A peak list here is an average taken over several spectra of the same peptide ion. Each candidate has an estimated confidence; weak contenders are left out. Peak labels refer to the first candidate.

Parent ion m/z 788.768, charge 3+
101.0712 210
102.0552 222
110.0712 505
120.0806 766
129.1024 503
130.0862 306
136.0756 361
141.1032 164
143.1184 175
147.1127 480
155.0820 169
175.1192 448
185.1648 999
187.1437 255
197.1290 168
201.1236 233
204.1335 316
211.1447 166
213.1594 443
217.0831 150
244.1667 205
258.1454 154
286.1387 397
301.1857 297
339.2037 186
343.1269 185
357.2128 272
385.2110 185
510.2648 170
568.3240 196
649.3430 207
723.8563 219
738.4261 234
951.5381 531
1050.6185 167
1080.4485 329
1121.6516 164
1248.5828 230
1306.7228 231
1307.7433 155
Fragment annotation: 147.1127 is y1 +K, 204.1335 is y2 +G, 568.3240 is y5 +HQV, 738.4261 is y7 +IG, 951.5381 is y10 +GGV, 1050.6185 is y11 +V, 1121.6516 is y12 +A, 1306.7228 is y15 +GGA, 213.1594 is b2 +VL, 129.1024 is y1-H2O, 130.0862 is y1-NH3, 185.1648 is a2, 101.0712 is Q immonium, 110.0712 is H immonium, 1307.7433 is y15 isotope
Proposed peptide: VLTDGSTLGTLGGAAVGGVIGHQVGK (very likely, 90%)
PTMs: none
Theoretical neutral mass: 2363.2809 Da
Intensity explained: 46%
From protein: Osmotically-inducible lipoprotein B (osmB, P0ADA7)
Taxon: Escherichia coli
Residues whose order the peaks leave open: V1-L2, T3-L11, G12-A14, G17-V19, I20-G21, H22-V24

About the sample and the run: The sample was obtained from Escherichia coli. Fragmentation: HCD.